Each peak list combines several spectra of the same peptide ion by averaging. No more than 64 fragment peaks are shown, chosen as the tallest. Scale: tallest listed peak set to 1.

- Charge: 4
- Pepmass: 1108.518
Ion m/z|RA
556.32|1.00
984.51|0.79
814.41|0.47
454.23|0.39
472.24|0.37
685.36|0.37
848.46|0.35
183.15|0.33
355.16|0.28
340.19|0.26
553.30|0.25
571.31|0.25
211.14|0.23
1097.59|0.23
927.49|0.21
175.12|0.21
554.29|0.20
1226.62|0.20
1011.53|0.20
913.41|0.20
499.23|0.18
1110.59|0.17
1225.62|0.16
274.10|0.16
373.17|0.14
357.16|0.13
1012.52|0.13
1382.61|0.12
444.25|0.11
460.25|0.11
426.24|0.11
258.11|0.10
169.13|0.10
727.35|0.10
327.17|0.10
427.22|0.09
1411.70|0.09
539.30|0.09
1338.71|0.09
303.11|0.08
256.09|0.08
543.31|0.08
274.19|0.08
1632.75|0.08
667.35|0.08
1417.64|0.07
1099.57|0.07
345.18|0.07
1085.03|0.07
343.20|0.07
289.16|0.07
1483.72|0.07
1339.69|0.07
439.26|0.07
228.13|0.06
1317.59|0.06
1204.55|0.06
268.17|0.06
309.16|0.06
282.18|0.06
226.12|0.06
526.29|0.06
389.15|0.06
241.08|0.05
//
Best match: EGSVVVPVC[+57.0215]AAVEADIAELDDEER[+0.9840]DEFMQELGLEEPGLNR - 50% or EGSVVVPVC[+57.0215]AAVEADIAELDDEERDEFMQ[+0.9840]ELGLEEPGLNR - 40%
Peak labels for the leading candidate: 556.32 (y5+), 984.51 (y9+), 814.41 (y7+), 454.23 (b5-H2O+), 472.24 (b5+), 685.36 (y6+), 355.16 (b4-H2O+), 553.30 (b6-H2O+), 571.31 (b6+), 1097.59 (y10+), 175.12 (y1+), 499.23 (internal-PVC[+57.0215]AA), 274.10 (b3+), 373.17 (b4+), 357.16 (internal-PVC[+57.0215]), 1382.61 (y23++), 444.25 (a5+), 258.11 (internal-QE), 539.30 (y5-NH3+), 303.11 (internal-C[+57.0215]AA), 256.09 (b3-H2O+), 543.31 (a6+), 667.35 (y6-H2O+), 345.18 (a4+), 343.20 (internal-GSVV), 289.16 (y2+), 1483.72 (b15+), 228.13 (internal-LN), 268.17 (internal-PGL), 389.15 (internal-MQE)

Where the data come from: The sample was sourced from Escherichia coli. Frag. method: HCD.